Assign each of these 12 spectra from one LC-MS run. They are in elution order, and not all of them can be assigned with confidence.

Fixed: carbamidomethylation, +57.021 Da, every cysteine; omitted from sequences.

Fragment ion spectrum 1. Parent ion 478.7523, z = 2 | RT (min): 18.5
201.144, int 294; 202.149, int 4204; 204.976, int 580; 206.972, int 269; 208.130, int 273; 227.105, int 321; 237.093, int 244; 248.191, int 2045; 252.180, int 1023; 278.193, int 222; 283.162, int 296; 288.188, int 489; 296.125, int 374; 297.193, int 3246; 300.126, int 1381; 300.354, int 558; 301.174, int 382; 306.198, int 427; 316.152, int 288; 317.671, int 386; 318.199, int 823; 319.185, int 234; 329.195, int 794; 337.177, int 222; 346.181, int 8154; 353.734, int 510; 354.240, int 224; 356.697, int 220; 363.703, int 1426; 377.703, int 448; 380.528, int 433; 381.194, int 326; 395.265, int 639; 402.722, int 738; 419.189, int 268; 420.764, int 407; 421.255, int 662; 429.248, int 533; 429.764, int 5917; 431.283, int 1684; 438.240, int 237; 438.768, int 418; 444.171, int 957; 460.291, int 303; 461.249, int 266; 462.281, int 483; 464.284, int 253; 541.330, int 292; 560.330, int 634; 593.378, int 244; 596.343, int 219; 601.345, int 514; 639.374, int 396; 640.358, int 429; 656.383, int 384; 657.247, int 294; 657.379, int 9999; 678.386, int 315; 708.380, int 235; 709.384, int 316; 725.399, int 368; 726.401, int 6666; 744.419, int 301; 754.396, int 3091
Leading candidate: K(+4.03)S(+79.97)PEIHR(+6.02) (confidence 99%)
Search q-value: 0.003; Neutral mass: 955.490 Da; Residues the ladder does not order: K1-S2, H6-R7
Interpreted peaks: 202.149 b2-H3PO4, 227.105 internal PE, 300.126 b2, 301.174 y2-NH3, 318.199 y2, 329.195 y5++, 363.703 y6-H3PO4++, 429.764 parent-H3PO4++, 431.283 y3, 541.330 b5-H3PO4, 560.330 y4, 639.374 y5-H2O, 640.358 y5-NH3, 657.379 y5, 678.386 b6-H3PO4, 726.401 y6-H3PO4

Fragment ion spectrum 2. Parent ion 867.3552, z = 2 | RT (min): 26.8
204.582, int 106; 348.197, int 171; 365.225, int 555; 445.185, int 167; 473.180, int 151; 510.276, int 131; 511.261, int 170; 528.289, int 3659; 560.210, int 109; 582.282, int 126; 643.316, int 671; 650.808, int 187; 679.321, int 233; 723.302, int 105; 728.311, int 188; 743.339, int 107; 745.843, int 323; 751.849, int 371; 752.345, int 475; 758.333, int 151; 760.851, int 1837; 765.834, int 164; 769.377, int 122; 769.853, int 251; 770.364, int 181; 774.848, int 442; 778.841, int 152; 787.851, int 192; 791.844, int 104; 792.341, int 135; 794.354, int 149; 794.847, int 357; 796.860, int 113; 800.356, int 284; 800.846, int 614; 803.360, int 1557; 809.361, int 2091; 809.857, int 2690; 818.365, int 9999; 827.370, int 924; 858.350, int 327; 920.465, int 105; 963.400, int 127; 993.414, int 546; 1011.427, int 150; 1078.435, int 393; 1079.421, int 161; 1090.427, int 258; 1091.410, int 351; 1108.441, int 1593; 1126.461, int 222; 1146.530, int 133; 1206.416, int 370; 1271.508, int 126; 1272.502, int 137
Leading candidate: DYGHSS(+79.97)SR(+6.02)DDYPSR(+6.02) (confidence 50%); else DYGHSSS(+79.97)R(+6.02)DDYPSR(+6.02) (confidence 40%); else DYGHS(+79.97)SSR(+6.02)DDYPSR(+6.02) (confidence 5%)
These differ only in where the modification sits.
Neutral mass: 1732.696 Da
Interpreted peaks, assuming the first: 348.197 y3-NH3, 365.225 y3, 445.185 a4, 473.180 b4, 510.276 y4-H2O, 511.261 y4-NH3, 528.289 y4, 560.210 b5, 582.282 y10-H3PO4++, 643.316 y5, 650.808 y11-H3PO4++, 679.321 y12-H3PO4++, 728.311 y12++, 760.851 y13-H3PO4++, 818.365 parent-H3PO4++, 858.350 parent-H2O++, 920.465 y7, 993.414 b9-H3PO4, 1108.441 b10-H3PO4, 1206.416 b10, 1271.508 b11-H3PO4, 1272.502 b11-H3PO4 isotope

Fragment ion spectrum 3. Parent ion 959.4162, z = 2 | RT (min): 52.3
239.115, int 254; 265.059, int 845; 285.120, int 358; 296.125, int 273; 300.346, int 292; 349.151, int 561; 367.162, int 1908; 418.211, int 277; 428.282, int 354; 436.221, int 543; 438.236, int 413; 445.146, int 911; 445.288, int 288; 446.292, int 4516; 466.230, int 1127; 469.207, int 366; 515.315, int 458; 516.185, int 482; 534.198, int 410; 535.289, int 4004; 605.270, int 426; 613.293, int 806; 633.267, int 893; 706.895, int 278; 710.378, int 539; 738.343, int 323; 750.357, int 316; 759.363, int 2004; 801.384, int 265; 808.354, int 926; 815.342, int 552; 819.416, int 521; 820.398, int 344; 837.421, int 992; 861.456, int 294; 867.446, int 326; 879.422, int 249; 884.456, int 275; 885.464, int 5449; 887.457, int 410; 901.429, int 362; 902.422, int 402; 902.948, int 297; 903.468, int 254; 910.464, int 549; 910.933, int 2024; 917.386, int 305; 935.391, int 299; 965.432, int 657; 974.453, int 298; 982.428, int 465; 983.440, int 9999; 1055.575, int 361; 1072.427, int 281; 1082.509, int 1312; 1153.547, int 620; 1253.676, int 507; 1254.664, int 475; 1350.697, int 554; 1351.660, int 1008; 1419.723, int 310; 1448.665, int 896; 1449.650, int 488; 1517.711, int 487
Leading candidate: SSQPS(+79.97)PTAVPASDS(+79.97)PPTK(+4.03) (confidence 90%)
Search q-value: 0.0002; Neutral mass: 1916.818 Da; Residues the ladder does not order: S1-Q3, P4-S5, P6-T7, P10-D13, P15-K18
Interpreted peaks: 265.059 internal PS(+79.97), 285.120 b3-H2O, 428.282 y4-H2O, 446.292 y4, 469.207 b5-H3PO4, 515.315 y5-H3PO4, 534.198 internal PS(+79.97)PTA, 613.293 y5, 633.267 internal PS(+79.97)PTAV, 738.343 b8-H3PO4, 759.363 y15-H3PO4++, 808.354 y15++, 885.464 y9-H3PO4, 917.386 b9-H2O, 935.391 b9, 965.432 y9-H2O, 983.440 y9, 1055.575 y11-H3PO4, 1082.509 y10, 1153.547 y11, 1253.676 y13-H3PO4, 1351.660 y13, 1517.711 y15-H3PO4

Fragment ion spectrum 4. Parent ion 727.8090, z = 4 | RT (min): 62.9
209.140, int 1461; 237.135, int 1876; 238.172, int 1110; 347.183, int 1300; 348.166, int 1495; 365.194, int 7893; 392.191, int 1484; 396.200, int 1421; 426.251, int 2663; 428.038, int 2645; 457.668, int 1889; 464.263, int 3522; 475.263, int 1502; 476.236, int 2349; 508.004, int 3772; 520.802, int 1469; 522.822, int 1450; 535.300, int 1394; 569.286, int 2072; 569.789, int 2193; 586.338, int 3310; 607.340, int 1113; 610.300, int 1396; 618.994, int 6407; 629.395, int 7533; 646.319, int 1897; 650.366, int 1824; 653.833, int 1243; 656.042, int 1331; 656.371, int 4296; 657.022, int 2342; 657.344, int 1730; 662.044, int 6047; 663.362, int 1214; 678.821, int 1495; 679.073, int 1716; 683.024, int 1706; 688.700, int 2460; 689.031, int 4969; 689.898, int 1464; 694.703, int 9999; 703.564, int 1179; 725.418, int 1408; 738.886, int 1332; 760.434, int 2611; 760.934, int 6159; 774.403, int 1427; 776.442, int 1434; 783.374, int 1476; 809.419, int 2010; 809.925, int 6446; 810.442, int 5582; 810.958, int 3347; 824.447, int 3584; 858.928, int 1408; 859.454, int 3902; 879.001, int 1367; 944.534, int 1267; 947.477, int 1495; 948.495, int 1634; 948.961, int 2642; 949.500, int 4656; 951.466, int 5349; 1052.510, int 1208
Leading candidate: RTS(+79.97)S(+79.97)PRS(+79.97)PPSSSEIFTPAHEENVR (confidence 30%); else RT(+79.97)SS(+79.97)PRS(+79.97)PPSSSEIFTPAHEENVR (confidence 10%); else RT(+79.97)S(+79.97)SPRS(+79.97)PPSSSEIFTPAHEENVR (confidence 5%)
These differ only in where the modification sits.
Neutral mass: 2907.207 Da
Interpreted peaks, assuming the first: 392.191 y6++, 457.668 b7-H3PO4++, 476.236 y8++, 646.319 y5, 783.374 y6, 948.961 y17++, 951.466 y8, 1052.510 y9

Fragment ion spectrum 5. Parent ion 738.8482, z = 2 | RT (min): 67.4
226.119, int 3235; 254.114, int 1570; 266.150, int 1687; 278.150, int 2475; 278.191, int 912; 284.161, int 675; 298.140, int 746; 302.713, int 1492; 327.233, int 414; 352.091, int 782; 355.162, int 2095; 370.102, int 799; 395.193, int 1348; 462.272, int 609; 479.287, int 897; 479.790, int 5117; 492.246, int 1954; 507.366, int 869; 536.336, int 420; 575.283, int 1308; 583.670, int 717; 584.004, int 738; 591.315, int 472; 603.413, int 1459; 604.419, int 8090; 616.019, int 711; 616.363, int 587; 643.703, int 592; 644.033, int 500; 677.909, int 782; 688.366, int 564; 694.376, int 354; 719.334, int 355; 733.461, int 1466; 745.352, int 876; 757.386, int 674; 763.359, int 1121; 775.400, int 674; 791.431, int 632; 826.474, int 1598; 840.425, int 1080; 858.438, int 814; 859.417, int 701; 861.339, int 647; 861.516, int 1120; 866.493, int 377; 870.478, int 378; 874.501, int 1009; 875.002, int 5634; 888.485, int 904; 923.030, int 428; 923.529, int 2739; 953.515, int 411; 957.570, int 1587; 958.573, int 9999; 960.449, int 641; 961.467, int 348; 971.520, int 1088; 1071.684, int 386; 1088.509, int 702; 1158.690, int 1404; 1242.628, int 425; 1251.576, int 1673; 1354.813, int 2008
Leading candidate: PQYQTWEEFSR(+6.02) (confidence 55%)
Neutral mass: 1475.682 Da
Interpreted peaks: 226.119 b2, 859.417 y6, 960.449 y7, 1088.509 y8, 1251.576 y9

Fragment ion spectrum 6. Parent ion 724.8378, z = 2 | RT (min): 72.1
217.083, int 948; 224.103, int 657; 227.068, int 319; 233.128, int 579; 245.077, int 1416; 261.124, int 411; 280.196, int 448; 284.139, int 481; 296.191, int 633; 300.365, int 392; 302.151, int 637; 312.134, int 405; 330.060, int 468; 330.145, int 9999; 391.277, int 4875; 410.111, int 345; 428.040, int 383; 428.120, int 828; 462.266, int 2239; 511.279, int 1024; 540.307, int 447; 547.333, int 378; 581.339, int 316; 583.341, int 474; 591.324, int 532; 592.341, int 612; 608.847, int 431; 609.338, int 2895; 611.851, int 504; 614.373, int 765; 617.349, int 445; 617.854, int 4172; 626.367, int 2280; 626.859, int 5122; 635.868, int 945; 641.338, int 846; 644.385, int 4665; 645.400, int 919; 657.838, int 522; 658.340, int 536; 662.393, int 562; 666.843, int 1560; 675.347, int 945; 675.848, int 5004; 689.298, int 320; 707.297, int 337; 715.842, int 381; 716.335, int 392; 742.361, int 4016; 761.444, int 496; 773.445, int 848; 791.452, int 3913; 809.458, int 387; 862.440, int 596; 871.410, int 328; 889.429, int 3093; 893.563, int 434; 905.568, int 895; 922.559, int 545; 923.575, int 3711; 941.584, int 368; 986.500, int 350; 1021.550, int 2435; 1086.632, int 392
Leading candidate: S(+79.97)PYK(+4.03)FPSS(+79.97)PLR(+6.02) (confidence 90%); else S(+79.97)PYK(+4.03)FPS(+79.97)SPLR(+6.02) (confidence 10%)
These differ only in where the modification sits.
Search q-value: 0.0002; Neutral mass: 1447.661 Da; Residues the ladder does not order: P2-Y3, P6-S8, P9-R11
Interpreted peaks, assuming the first: 233.128 internal PY-CO, 261.124 internal PY, 280.196 internal K(+4.03)F, 296.191 internal YK(+4.03), 330.145 b3-H3PO4, 391.277 y3, 410.111 b3-H2O, 428.120 b3, 462.266 b4-H3PO4, 511.279 y8++, 547.333 y5-H3PO4, 609.338 b5-H3PO4, 641.338 y10++, 644.385 y6-H3PO4, 675.848 parent-H3PO4++, 689.298 b5-H2O, 742.361 y6, 791.452 y7-H3PO4, 871.410 y7-H2O, 889.429 y7, 923.575 y8-H3PO4, 1021.550 y8, 1086.632 y9-H3PO4

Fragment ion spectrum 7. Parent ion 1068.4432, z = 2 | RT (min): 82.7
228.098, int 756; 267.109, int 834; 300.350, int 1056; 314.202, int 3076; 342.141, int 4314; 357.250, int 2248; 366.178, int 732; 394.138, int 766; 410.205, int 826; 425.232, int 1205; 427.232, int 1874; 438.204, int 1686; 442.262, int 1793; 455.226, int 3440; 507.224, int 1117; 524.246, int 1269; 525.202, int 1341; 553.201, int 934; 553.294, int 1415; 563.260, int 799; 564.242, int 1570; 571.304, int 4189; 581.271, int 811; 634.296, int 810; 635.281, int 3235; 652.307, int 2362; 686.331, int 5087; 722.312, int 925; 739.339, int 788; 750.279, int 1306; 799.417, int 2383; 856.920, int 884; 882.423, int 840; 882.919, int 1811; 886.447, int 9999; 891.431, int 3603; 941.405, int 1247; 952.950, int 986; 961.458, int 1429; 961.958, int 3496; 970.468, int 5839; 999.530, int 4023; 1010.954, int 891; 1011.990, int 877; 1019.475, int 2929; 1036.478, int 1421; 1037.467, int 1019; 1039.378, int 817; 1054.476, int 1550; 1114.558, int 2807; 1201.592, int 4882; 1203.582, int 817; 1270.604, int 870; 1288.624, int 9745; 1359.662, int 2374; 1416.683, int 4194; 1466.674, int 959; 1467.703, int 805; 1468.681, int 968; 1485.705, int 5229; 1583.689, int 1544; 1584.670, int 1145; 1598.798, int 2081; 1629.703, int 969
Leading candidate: TGS(+79.97)NIS(+79.97)GASSDISLDEQYK(+4.03) (confidence 85%); else T(+79.97)GSNIS(+79.97)GASSDISLDEQYK(+4.03) (confidence 15%)
These differ only in where the modification sits.
Neutral mass: 2134.872 Da; Residues the ladder does not order: T1-I5, Y18-K19
Interpreted peaks, assuming the first: 228.098 b3-H3PO4, 314.202 y2, 342.141 b4-H3PO4, 425.232 y3-NH3, 442.262 y3, 455.226 b5-H3PO4, 553.201 b5, 553.294 y4-H2O, 571.304 y4, 686.331 y5, 750.279 b8-H3PO4, 799.417 y6, 856.920 y16-H3PO4++, 886.447 y7, 999.530 y8, 1039.378 b11-H3PO4, 1114.558 y9, 1201.592 y10, 1270.604 y11-H2O, 1288.624 y11, 1359.662 y12, 1416.683 y13, 1485.705 y14-H3PO4, 1583.689 y14, 1598.798 y15-H3PO4

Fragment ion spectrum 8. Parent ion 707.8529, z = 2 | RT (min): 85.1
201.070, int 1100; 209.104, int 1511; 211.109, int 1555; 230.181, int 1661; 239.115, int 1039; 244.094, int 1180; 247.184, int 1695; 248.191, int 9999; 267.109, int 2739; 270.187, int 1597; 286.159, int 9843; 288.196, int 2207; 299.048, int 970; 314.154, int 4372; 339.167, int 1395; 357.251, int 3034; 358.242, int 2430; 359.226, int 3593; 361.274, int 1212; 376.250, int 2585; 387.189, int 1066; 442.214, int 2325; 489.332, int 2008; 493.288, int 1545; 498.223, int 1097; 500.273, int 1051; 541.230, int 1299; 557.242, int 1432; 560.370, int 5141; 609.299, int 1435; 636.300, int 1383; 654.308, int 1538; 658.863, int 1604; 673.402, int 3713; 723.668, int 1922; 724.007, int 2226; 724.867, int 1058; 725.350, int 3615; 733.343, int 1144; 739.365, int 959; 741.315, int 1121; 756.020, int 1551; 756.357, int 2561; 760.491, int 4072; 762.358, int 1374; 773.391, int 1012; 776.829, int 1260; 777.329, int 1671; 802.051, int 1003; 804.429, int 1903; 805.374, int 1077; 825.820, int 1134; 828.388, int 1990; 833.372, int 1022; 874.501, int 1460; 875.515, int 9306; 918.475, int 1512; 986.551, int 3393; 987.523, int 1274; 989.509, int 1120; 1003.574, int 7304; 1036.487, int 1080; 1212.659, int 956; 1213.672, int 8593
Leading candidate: MS(+79.97)IQDSLALQPK(+4.03) (confidence 99%)
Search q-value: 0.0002; Neutral mass: 1413.691 Da; Residues the ladder does not order: M1-S2, S6-L7, P11-K12
Interpreted peaks: 201.070 b2-H3PO4, 230.181 y2-H2O, 244.094 internal QD, 248.191 y2, 299.048 b2, 314.154 b3-H3PO4, 358.242 y3-H2O, 359.226 y3-NH3, 376.250 y3, 387.189 internal DSLA, 442.214 b4-H3PO4, 489.332 y4, 493.288 y9-H2O++, 557.242 b5-H3PO4, 560.370 y5, 658.863 parent-H3PO4++, 760.491 y7, 828.388 b8-H3PO4, 875.515 y8, 986.551 y9-NH3, 1003.574 y9

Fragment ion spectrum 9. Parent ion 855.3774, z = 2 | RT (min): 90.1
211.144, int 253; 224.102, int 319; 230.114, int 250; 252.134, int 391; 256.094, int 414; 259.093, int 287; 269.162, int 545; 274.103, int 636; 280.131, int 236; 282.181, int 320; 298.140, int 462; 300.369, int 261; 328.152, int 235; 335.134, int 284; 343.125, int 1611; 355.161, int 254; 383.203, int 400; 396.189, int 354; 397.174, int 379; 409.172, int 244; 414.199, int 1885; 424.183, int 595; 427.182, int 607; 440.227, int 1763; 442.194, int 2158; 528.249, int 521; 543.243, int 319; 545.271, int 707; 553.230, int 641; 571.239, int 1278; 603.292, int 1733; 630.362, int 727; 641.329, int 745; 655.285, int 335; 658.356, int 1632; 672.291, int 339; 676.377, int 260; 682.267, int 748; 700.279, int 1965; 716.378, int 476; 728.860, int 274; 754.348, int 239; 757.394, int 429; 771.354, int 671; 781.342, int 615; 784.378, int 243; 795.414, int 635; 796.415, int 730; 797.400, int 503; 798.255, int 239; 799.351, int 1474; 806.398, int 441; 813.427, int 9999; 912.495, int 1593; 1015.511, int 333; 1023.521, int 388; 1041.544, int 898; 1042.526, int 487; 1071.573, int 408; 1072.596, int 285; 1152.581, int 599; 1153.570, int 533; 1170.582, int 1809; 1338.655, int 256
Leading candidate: SGES(+79.97)VEEVPLYGNLH (confidence 95%)
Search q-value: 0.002; Neutral mass: 1708.740 Da; Residues the ladder does not order: S1-E3, S4-V5, L14-H15
Interpreted peaks: 211.144 internal PL, 256.094 b3-H2O, 259.093 internal EE, 269.162 y2, 274.103 b3, 335.134 internal YGN, 343.125 b4-H3PO4, 383.203 y3, 440.227 y4, 442.194 b5-H3PO4, 545.271 internal PLYGN, 571.239 b6-H3PO4, 603.292 y5, 658.356 internal PLYGNL, 700.279 b7-H3PO4, 716.378 y6, 798.255 b7, 799.351 b8-H3PO4, 806.398 parent-H3PO4++, 813.427 y7, 912.495 y8, 1023.521 y9-H2O, 1041.544 y9, 1152.581 y10-H2O, 1153.570 y10-NH3, 1170.582 y10, 1338.655 y12-H3PO4

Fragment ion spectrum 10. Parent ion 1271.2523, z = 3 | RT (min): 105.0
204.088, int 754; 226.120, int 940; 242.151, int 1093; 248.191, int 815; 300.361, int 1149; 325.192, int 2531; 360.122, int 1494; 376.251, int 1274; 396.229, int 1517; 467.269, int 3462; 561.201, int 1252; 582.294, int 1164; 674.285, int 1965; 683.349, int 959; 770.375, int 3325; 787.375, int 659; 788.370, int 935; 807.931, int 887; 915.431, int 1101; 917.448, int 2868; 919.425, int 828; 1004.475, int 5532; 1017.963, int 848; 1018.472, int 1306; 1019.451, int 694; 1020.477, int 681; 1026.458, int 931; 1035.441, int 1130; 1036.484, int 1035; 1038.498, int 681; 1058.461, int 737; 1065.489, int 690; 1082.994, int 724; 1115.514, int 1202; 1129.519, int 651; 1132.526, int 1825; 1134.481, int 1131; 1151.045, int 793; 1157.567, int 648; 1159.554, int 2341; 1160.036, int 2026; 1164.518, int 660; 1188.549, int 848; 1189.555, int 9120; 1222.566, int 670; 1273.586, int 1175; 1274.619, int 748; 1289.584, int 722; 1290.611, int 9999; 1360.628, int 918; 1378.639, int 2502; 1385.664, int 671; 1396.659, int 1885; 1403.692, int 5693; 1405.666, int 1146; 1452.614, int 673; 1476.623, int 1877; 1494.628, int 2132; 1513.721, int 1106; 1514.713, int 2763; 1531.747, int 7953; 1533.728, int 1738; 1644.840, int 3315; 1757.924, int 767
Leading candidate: STST(+79.97)PNVHMVSTTAPM(+15.99)DSNLIQLTGQSFSTDAAGSR(+6.02) (confidence 50%); else STS(+79.97)TPNVHMVSTTAPM(+15.99)DSNLIQLTGQSFSTDAAGSR(+6.02) (confidence 20%); else S(+79.97)TSTPNVHMVSTTAPM(+15.99)DSNLIQLTGQSFSTDAAGSR(+6.02) (confidence 10%); else ST(+79.97)STPNVHMVSTTAPM(+15.99)DSNLIQLTGQSFSTDAAGSR(+6.02) (confidence 5%)
These differ only in where the modification sits.
Neutral mass: 3810.735 Da
Interpreted peaks, assuming the first: 242.151 internal IQ, 325.192 y3, 360.122 internal PM(+15.99)D, 396.229 y4, 467.269 y5, 561.201 internal PM(+15.99)DSN, 582.294 y6, 674.285 internal PM(+15.99)DSNL, 683.349 y7, 770.375 y8, 917.448 y9, 1004.475 y10, 1036.484 b10-H3PO4, 1115.514 y11-NH3, 1132.526 y11, 1134.481 b10, 1151.045 y22-NH3++, 1159.554 y22++, 1189.555 y12, 1273.586 y13-NH3, 1290.611 y13, 1385.664 y14-H2O, 1396.659 b14-H3PO4, 1403.692 y14, 1476.623 b14-H2O, 1494.628 b14, 1513.721 y15-H2O, 1514.713 y15-NH3, 1531.747 y15, 1644.840 y16, 1757.924 y17

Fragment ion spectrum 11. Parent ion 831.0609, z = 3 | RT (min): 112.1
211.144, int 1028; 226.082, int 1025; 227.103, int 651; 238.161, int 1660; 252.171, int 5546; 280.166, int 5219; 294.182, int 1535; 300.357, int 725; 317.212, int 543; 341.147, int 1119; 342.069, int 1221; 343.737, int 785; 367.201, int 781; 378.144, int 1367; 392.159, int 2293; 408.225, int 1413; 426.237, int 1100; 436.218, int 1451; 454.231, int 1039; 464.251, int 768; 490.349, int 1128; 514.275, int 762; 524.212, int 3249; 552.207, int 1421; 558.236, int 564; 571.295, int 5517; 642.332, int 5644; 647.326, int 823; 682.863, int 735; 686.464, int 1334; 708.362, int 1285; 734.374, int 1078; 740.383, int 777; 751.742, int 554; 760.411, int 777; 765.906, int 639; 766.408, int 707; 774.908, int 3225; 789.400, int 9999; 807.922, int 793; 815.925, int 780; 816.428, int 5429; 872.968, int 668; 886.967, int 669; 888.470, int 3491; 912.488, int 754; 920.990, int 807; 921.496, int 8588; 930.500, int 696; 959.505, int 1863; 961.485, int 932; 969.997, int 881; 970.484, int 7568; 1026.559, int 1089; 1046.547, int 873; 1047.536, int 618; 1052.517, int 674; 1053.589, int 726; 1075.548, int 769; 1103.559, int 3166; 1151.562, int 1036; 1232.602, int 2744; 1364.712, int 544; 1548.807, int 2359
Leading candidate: SSS(+79.97)PIPLT(+79.97)PSK(+4.03)EGSAVFAGFEGR(+6.02) (confidence 70%); else S(+79.97)SSPIPLT(+79.97)PSK(+4.03)EGSAVFAGFEGR(+6.02) (confidence 15%); else SS(+79.97)SPIPLT(+79.97)PSK(+4.03)EGSAVFAGFEGR(+6.02) (confidence 10%)
These differ only in where the modification sits.
Neutral mass: 2490.161 Da
Interpreted peaks, assuming the first: 211.144 internal PI, 238.161 y2, 317.212 internal PSK(+4.03), 341.147 b4-H3PO4, 342.069 b3, 367.201 y3, 378.144 internal S(+79.97)PI, 392.159 internal PLT(+79.97), 454.231 b5-H3PO4, 514.275 y4, 524.212 a5, 552.207 b5, 571.295 y5, 642.332 y6, 682.863 y13++, 708.362 internal PLT(+79.97)PSK(+4.03), 765.906 y15-H2O++, 766.408 y15-H2O++ isotope, 774.908 y15++, 789.400 y7, 816.428 y16-H3PO4++, 872.968 y17-H3PO4++, 888.470 y8, 921.496 y18-H3PO4++, 959.505 y9, 961.485 y18-H2O++, 970.484 y18++, 1026.559 y20-H3PO4++, 1046.547 y10, 1075.548 y20++, 1103.559 y11, 1232.602 y12, 1364.712 y13, 1548.807 y15

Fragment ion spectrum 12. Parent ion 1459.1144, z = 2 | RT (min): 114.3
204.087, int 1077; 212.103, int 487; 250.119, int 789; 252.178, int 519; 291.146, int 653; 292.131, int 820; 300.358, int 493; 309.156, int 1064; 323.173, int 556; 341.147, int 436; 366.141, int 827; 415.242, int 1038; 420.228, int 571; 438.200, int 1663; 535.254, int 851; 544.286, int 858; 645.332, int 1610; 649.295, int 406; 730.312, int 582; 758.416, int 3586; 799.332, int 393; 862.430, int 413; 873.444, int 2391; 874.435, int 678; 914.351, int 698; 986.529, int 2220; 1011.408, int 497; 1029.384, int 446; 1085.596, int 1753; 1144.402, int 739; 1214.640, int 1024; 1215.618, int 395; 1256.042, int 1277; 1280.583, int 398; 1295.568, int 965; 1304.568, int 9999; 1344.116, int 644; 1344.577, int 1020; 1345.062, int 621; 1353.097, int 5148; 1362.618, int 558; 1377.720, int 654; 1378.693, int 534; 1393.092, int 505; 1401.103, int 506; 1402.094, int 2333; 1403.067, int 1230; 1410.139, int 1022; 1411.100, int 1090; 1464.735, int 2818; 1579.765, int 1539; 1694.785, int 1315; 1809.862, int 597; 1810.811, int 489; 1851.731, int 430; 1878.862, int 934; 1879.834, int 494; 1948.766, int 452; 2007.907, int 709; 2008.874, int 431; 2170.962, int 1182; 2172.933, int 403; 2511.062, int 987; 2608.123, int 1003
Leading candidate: NPPPQDYES(+79.97)DDDSYEVLDLTEYAR(+6.02) (confidence 99%)
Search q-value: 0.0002; Neutral mass: 2916.214 Da; Residues the ladder does not order: P4-D6, Y7-D10, S13-Y14, A23-R24
Interpreted peaks: 212.103 b2, 252.178 y2, 291.146 b3-H2O, 292.131 b3-NH3, 309.156 b3, 323.173 internal PPQ, 341.147 internal PQD, 415.242 y3, 420.228 internal PPPQ, 438.200 internal PPQD, 535.254 internal PPPQD, 544.286 y4, 645.332 y5, 649.295 b6, 730.312 internal PPQDYE, 758.416 y6, 873.444 y7, 986.529 y8, 1085.596 y9, 1214.640 y10, 1256.042 y21-H3PO4++, 1304.568 y22-H3PO4++, 1345.062 y22-NH3++, 1353.097 y23-H3PO4++, 1393.092 y23-H2O++, 1402.094 y23++, 1464.735 y12, 1579.765 y13, 1694.785 y14, 2170.962 y18-H3PO4, 2511.062 y21-H3PO4, 2608.123 y22-H3PO4

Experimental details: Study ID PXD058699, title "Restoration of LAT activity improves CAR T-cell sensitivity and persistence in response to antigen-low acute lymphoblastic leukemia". Sample organism: Homo sapiens. Recorded for this sample: strain: Jurkat (CD22BBz CAR clone) co-incubated with NALM6; material: cells; time: 15 min co-incubation; extract: phosphopeptides (TiO2 and Fe-NTA enrichment); fraction: high pH fraction 11. The proteins were cleaved with trypsin. Spectra were recorded on Q Exactive HF-X using HCD fragmentation.